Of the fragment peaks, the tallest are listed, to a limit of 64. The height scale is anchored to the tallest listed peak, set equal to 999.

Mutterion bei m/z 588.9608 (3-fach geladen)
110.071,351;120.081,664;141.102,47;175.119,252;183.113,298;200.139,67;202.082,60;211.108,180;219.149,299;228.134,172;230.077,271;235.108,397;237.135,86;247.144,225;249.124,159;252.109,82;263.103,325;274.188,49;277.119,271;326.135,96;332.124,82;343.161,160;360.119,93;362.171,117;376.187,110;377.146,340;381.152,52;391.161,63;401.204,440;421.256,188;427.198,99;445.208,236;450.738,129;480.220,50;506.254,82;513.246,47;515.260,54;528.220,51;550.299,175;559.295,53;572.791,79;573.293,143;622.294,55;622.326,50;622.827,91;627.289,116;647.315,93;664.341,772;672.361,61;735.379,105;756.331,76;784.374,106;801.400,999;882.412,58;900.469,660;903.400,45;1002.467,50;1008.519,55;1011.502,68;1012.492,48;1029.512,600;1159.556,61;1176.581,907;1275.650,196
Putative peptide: LNDFVFEVHNEFVR (prob. 99%)
Modified residues: none; Calculated mass: 1763.8631 Da; Error: -1.4 ppm; Intensity explained: 85%; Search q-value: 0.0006; Measured neutral mass: 1763.861 Da
Fragment ions: 801.400 (y6) | 1176.581 (y9) | 664.341 (y5) | 120.081 (imm F) | 900.469 (y7) | 1029.512 (y8) | 401.204 (y6^2) | 235.108 (int DF-28) | 110.071 (imm H) | 377.146 (int NDF) | 263.103 (int DF) | 219.149 (int FV-28) | 230.077 (int ND) | 277.119 (int FE) | 175.119 (y1) | 247.144 (int FV) | 1275.650 (y10) | 421.256 (y3) | 211.108 (b2-17) | 550.299 (y4) | 228.134 (b2) | 343.161 (b3) | 249.124 (int FE-28) | 450.738 (y7^2) | 362.171 (int DFV) | 376.187 (int VFE) | 784.374 (y6-17) | 326.135 (b3-17) | 647.315 (y5-17) | 237.135 (int VH) | 252.109 (int HN) | 506.254 (y8-18^2) | 1011.502 (y8-18) | 200.139 (a2) | 391.161 (int NEF) | 1159.556 (y9-17) | 202.082 (int ND-28) | 515.260 (y8^2) | 381.152 (int HNE) | 528.220 (int HNEF) | 480.220 (int EVHN) | 274.188 (y2) | 1012.492 (y8-17) | 513.246 (int FEVH)

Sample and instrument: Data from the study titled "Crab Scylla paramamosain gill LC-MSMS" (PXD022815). Sample organism: Scylla paramamosain. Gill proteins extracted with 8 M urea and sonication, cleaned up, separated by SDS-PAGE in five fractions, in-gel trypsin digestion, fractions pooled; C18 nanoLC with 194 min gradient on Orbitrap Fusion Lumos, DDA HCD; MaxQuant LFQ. Protein cleavage by trypsin. Run on Orbitrap Fusion Lumos, fragmented with HCD.